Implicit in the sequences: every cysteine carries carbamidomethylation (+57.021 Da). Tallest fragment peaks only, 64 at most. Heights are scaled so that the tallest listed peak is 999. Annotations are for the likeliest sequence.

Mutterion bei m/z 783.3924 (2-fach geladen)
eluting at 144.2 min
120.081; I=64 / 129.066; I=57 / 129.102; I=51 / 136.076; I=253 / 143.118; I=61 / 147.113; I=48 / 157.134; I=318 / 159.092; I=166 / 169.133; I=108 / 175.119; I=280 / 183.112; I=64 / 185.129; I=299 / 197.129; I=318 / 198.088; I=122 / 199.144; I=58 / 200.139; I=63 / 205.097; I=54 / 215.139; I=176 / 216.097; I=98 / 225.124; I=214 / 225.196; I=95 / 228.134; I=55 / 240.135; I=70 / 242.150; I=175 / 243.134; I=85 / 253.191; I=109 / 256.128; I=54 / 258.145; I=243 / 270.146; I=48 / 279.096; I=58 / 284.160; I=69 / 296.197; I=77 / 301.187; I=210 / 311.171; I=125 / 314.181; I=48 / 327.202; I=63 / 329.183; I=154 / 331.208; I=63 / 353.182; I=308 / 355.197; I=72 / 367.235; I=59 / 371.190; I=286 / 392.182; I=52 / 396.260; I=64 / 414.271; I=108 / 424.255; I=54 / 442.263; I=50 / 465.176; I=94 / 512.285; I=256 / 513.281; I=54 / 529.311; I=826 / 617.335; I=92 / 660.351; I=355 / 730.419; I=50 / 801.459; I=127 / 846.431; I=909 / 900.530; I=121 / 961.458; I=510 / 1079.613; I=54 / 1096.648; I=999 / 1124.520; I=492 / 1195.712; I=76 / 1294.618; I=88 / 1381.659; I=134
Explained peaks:
y_1: 175.119
y_3: 331.208
y_5: 529.311
y_6: 660.351
y_7: 846.431
y_8: 961.458
y_9: 1124.520
y_11: 1294.618
y_12: 1381.659
b_2: 185.129
b_4: 329.183
b_5: 442.263
y_3-17: 314.181
y_5-17: 512.285
b_4-18: 311.171
b_5-18: 424.255
a_2: 157.134
a_4: 301.187
a_5: 414.271
internal ASG-18: 198.088
internal ASG: 216.097
internal SGL-18: 240.135
internal PTG: 256.128
internal SGL: 258.145
internal YD: 279.096
internal PTGV: 355.197
internal LYD: 392.182
internal YDW: 465.176
imm(Y): 136.076
imm(W): 159.092
Peptide: LASGLYDWMPTGVR (prob. 99%)
Modifications: none
Calculated mass: 1564.7708 Da
Precursor mass error: -0.4 ppm
Matched intensity: 60%
Bonds covered: 10 of 13
Protein match: Proline--tRNA ligase (proS, B4F249)
Precursor neutral mass: 1564.770 Da

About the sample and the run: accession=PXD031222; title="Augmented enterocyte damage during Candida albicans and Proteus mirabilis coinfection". The study covers Candida albicans and Proteus mirabilis HI4320. Conditions of this sample: strain: HI4320; medium: KBM cell culture medium; treatment: none (unconditioned medium); time: 5 h. The digest was prepared with trypsin. The peptides were measured on Q Exactive HF.